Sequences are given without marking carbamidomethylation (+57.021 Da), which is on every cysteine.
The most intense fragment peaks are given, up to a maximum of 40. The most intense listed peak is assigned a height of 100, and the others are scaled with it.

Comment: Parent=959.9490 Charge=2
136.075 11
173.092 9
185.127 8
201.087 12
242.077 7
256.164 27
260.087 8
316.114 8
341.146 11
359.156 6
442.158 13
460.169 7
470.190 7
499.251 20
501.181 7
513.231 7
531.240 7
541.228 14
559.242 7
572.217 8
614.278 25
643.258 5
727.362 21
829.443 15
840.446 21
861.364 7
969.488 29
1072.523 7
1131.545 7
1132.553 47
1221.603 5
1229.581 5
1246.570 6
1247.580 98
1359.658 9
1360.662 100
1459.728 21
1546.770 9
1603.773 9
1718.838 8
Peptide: AEDGSVIDYELIDQDAR[Label:13C(6)15N(4)]
Probability correct: 99%
Other possibilities: -
Modified residues: a heavy SILAC label on R17
Formula: C74[13C]6H125N17[15N]4O33
Monoisotopic mass: 1917.8831 Da
Precursor error: +0.2 ppm
Matched intensity: 83%
Bonds covered: 14 of 16
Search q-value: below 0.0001
Species: Homo sapiens
Residues whose order the peaks leave open: A1-E2, Q14-D15
What each peak is: immonium Y (136.075), a2+ (173.092), y1+ (185.127), b2+ (201.087), int(DGS-H2O) (242.077), y2+ (256.164), int(DGS) (260.087), b3+ (316.114), int(DGSV) (359.156), b5-H2O+ (442.158), b5+ (460.169), y4+ (499.251), a6+ (531.240), b6-H2O+ (541.228), b6+ (559.242), y5+ (614.278), y6+ (727.362), y7+ (840.446), y8+ (969.488), y9+ (1132.553), y10+ (1247.580), y11+ (1360.662), y12+ (1459.728), y13+ (1546.770), y14+ (1603.773)

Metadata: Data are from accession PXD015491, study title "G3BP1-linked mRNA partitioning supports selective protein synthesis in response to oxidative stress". The material is from Homo sapiens. The sample: strain: PC-3; material: cells; extract: streptavidin pull-down of APEX-biotinylated proteins; silac mix: light empty-vector APEX control and heavy APEX-G3BP1. Proteins were digested with trypsin. Instrument: Orbitrap Fusion Lumos (fragmentation by HCD).